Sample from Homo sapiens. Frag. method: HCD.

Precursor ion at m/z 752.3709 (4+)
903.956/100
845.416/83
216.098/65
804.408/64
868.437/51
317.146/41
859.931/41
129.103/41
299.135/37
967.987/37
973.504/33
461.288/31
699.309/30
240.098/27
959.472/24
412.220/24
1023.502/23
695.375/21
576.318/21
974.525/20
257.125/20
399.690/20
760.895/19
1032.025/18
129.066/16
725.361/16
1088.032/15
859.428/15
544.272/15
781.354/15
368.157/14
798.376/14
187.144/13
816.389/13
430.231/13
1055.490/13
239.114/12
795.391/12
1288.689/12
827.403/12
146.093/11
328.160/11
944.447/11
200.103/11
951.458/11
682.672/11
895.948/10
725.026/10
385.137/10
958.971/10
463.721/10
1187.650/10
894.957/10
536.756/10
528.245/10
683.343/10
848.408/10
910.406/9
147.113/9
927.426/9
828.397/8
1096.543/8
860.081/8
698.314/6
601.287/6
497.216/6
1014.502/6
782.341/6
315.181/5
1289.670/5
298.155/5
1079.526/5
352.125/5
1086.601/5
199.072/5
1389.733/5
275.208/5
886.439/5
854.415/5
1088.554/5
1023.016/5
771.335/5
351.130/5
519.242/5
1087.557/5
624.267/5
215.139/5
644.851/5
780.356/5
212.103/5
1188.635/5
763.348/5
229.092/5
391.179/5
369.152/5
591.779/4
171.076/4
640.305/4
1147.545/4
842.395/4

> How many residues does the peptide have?
The peptide is 27 residues long.

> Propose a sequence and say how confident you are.
TNTINNGTQQQAQSMTTTIKPGDDWKK, very strong, 99%

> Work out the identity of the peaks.
y1-H2O 129.103; y1 147.113; int TI-CO 187.144; b2-NH3 199.072; int QA 200.103; int TI 215.139; b2 216.098; int NN 229.092; int QQ 257.125; y2 275.208; b3-H2O 299.135; int WK 315.181; b3 317.146; int QQA 328.160; int PGDD 385.137; b4-H2O 412.220; b4 430.231; y3 461.288; b5 544.272; y4 576.318; b6-H2O 640.305; y11²⁺ 644.851; y12²⁺ 695.375; b7-NH3 698.314; int PGDDWK 699.309; y13²⁺ 760.895; b8-H2O 798.376; y14²⁺ 804.408; b8 816.389; y7-H2O 827.403; y7-NH3 828.397; y7 845.416; y15-H2O²⁺ 859.428; y15-NH3²⁺ 859.931; y15²⁺ 868.437; y16-H2O²⁺ 894.957; y16²⁺ 903.956; b9-NH3 927.426; b9 944.447; y17-H2O²⁺ 958.971; y17-NH3²⁺ 959.472; y17²⁺ 967.987; y8 973.504; y18-H2O²⁺ 1023.016; y18-NH3²⁺ 1023.502; y18²⁺ 1032.025; b10-NH3 1055.490; y9 1086.601; y10 1187.650; y11 1288.689; y12 1389.733

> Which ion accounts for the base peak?
m/z 903.956 = y16²⁺; the last 16 residues (AQSMTTTIKPGDDWKK), charge 2+.